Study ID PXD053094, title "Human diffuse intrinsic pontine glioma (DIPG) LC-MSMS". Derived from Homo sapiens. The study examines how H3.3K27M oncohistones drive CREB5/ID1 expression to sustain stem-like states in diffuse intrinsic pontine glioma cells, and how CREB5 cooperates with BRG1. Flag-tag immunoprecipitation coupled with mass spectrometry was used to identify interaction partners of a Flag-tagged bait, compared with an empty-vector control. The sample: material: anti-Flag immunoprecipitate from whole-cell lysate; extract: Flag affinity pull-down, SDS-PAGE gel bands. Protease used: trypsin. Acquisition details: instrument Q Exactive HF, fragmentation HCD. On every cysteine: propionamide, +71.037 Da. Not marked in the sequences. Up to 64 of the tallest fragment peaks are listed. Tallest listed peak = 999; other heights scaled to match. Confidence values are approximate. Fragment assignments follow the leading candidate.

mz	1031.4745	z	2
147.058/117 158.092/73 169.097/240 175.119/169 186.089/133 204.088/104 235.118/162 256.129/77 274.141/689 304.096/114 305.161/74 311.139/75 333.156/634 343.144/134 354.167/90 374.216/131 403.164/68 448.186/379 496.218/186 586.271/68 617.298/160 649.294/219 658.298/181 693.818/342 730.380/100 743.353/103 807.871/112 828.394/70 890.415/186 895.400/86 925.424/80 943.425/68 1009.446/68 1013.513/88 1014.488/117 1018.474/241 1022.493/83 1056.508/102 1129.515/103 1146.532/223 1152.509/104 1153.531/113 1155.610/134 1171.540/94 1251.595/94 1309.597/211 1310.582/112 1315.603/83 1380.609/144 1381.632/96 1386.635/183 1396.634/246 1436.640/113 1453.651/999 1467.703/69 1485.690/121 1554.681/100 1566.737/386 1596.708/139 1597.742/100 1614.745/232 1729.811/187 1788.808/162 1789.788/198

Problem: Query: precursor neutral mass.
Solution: 2060.934 Da = 2 × (m/z − 1.00728).

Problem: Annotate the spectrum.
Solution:
274.141,y3 +PAS
448.186,y4 +C
235.118,b2 +HP
828.394,b7
943.425,b8 +D
1056.508,b9 +I
1171.540,b10 +N(+0.98)
586.271,b10^2
1315.603,b12 +SG
658.298,b12^2
1386.635,b13 +A
693.818,b13^2
1485.690,b14 +V
743.353,b14^2
1614.745,b15 +E
807.871,b15^2
1788.808,b16 +C
256.129,y3-H2O
354.167,b3-H2O
925.424,b8-H2O
1153.531,b10-H2O
649.294,b12-H2O^2
1467.703,b14-H2O
1596.708,b15-H2O
1597.742,b15-NH3
343.144,int. CPA
403.164,int. VEC

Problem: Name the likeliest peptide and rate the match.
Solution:
1. HPHDIIDDIN(+0.98)SGAVECPAS	90%